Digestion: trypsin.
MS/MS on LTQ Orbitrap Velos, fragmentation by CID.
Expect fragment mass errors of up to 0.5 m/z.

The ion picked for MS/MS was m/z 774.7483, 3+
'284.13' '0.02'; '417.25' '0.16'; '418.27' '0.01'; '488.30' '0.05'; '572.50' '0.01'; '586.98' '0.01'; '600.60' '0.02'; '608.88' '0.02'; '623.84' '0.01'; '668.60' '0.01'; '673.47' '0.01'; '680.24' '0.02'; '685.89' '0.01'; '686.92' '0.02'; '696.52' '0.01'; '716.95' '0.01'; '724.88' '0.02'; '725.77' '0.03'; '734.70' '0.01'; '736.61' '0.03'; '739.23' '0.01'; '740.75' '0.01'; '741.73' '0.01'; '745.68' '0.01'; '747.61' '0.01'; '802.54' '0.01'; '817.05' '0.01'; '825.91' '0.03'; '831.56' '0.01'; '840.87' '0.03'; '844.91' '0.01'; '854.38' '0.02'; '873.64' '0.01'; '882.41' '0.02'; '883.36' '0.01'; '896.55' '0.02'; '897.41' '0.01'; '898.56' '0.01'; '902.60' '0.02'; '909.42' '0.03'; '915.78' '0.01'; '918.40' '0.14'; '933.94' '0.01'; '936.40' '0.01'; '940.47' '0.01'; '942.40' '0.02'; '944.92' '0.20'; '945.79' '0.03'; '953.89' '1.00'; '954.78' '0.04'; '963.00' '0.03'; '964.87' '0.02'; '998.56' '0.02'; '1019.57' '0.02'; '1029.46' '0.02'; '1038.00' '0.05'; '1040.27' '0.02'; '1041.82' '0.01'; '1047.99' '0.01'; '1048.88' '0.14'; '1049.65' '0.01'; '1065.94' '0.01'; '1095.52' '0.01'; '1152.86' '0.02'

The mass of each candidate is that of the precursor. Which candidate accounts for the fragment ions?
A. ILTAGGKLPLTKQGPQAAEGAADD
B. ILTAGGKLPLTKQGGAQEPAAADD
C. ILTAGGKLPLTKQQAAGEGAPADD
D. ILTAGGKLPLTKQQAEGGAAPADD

Answer: D (ILTAGGKLPLTKQQAEGGAAPADD). Count of matched b and y ions: 10 for A, 9 for B, 15 for C and 19 for D.

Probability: 99%
Annotation: 417.25 -> y4, 418.27 -> y4 iso1, 488.30 -> y5, 725.77 -> b14 2+, 854.38 -> b17 2+, 896.55 -> y18-H2O 2+, 918.40 -> b19 2+, 944.92 -> b20-H2O 2+ or b20-NH3 2+, 953.89 -> b20 2+, 1048.88 -> y22 2+